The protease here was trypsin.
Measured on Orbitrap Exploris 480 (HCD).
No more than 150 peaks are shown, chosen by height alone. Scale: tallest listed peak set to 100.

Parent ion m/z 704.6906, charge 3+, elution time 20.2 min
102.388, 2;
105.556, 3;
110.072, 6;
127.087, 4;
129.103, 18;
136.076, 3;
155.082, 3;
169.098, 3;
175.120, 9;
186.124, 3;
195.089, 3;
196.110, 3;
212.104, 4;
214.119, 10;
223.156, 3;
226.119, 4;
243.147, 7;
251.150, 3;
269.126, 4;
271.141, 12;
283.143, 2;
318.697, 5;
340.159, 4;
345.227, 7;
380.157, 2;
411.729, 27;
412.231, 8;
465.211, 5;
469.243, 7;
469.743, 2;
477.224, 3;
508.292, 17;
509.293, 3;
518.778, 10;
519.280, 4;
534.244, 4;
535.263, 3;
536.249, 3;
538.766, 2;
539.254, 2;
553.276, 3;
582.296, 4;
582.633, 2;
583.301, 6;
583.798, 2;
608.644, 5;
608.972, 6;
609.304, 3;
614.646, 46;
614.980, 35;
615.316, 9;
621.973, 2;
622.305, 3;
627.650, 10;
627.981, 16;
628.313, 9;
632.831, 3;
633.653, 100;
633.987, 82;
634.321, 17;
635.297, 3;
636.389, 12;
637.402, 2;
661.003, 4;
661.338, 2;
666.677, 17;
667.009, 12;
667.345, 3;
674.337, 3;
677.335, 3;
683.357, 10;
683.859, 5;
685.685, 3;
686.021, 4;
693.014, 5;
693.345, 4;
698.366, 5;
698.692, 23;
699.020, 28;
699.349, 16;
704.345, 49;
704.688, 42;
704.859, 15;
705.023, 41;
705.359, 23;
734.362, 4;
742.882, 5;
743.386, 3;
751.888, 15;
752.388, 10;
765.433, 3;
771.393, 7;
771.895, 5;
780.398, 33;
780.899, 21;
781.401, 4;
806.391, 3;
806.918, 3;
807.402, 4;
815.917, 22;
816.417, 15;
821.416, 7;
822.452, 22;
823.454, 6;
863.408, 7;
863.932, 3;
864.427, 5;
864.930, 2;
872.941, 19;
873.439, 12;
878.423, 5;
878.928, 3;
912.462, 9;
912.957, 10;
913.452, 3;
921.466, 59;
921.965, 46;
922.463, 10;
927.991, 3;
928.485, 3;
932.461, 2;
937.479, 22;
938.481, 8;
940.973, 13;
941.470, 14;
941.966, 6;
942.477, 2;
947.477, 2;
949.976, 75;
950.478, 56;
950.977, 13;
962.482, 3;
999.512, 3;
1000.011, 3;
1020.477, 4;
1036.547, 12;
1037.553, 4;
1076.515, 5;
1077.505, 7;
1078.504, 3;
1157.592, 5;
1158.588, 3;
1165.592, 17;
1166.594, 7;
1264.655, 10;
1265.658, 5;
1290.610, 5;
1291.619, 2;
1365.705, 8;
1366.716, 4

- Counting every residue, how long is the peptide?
  Its length is 21 residues.

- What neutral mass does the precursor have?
  The m/z less the proton mass (1.00728), all multiplied by 3, is 2111.050 Da.

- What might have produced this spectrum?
  GGVGPNAGHTVEVDGEKYGIR
Match confidence: confident

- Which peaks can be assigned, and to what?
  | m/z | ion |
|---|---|
| 175.120 | y1 |
| 345.227 | y3 |
| 508.292 | y4 |
| 636.389 | y5 |
| 318.697 | y5²⁺ |
| 765.433 | y6 |
| 822.452 | y7 |
| 411.729 | y7²⁺ |
| 937.479 | y8 |
| 469.243 | y8²⁺ |
| 1036.547 | y9 |
| 518.778 | y9²⁺ |
| 1165.592 | y10 |
| 583.301 | y10²⁺ |
| 1264.655 | y11 |
| 632.831 | y11²⁺ |
| 1365.705 | y12 |
| 683.357 | y12²⁺ |
| 751.888 | y13²⁺ |
| 780.398 | y14²⁺ |
| 815.917 | y15²⁺ |
| 872.941 | y16²⁺ |
| 921.466 | y17²⁺ |
| 949.976 | y18²⁺ |
| 633.653 | y18³⁺ |
| 999.512 | y19²⁺ |
| 666.677 | y19³⁺ |
| 685.685 | y20³⁺ |
| 214.119 | b3 |
| 271.141 | b4 |
| 553.276 | b7 |
| 947.477 | b11 |
| 1076.515 | b12 |
| 538.766 | b12²⁺ |
| 1290.610 | b14 |
| 742.882 | y13-H2O²⁺ |
| 771.393 | y14-H2O²⁺ |
| 806.918 | y15-H2O²⁺ |
| 807.402 | y15-NH3²⁺ |
| 863.932 | y16-H2O²⁺ |
| 864.427 | y16-NH3²⁺ |
| 912.462 | y17-H2O²⁺ |
| 940.973 | y18-H2O²⁺ |
| 196.110 | b3-H2O |
| 465.211 | b6-NH3 |
| 535.263 | b7-H2O |
| 536.249 | b7-NH3 |
| 186.124 | a3 |
| 243.147 | a4 |
| 698.692 | prec-H2O³⁺ |
| 704.688 | prec³⁺ |
| 127.087 | GP-CO internal |
| 155.082 | GP internal |
| 195.089 | GH internal |
| 212.104 | PN internal |
| 269.126 | GPN internal |
| 283.143 | PNA internal |
| 477.224 | PNAGH internal |
| 110.072 | Imm-H |
| 136.076 | Imm-Y |
| 412.231 | y7²⁺ isotope |
| 469.743 | y8²⁺ isotope |
| 509.293 | y4 isotope |
| 519.280 | y9²⁺ isotope |
| 583.798 | y10²⁺ isotope |
| 633.987 | y18³⁺ isotope |
| 634.321 | y18³⁺ 2nd isotope |
| 667.009 | y19³⁺ isotope |
| 667.345 | y19³⁺ 2nd isotope |
| 683.859 | y12²⁺ isotope |
| 686.021 | y20³⁺ isotope |
| 699.020 | prec-H2O³⁺ isotope |
| 699.349 | prec-H2O³⁺ 2nd isotope |
| 705.023 | prec³⁺ isotope |
| 705.359 | prec³⁺ 2nd isotope |
| 743.386 | y13-H2O²⁺ isotope |
| 752.388 | y13²⁺ isotope |
| 771.895 | y14-H2O²⁺ isotope |
| 780.899 | y14²⁺ isotope |
| 781.401 | y14²⁺ 2nd isotope |
| 816.417 | y15²⁺ isotope |
| 823.454 | y7 isotope |
| 864.930 | y16-NH3²⁺ isotope |
| 873.439 | y16²⁺ isotope |
| 912.957 | y17-H2O²⁺ isotope |
| 913.452 | y17-H2O²⁺ 2nd isotope |
| 921.965 | y17²⁺ isotope |
| 922.463 | y17²⁺ 2nd isotope |
| 938.481 | y8 isotope |
| 941.470 | y18-H2O²⁺ isotope |
| 941.966 | y18-H2O²⁺ 2nd isotope |
| 950.478 | y18²⁺ isotope |
| 950.977 | y18²⁺ 2nd isotope |
| 1000.011 | y19²⁺ isotope |
| 1037.553 | y9 isotope |
| 1166.594 | y10 isotope |
| 1265.658 | y11 isotope |
| 1291.619 | b14 isotope |
| 1366.716 | y12 isotope |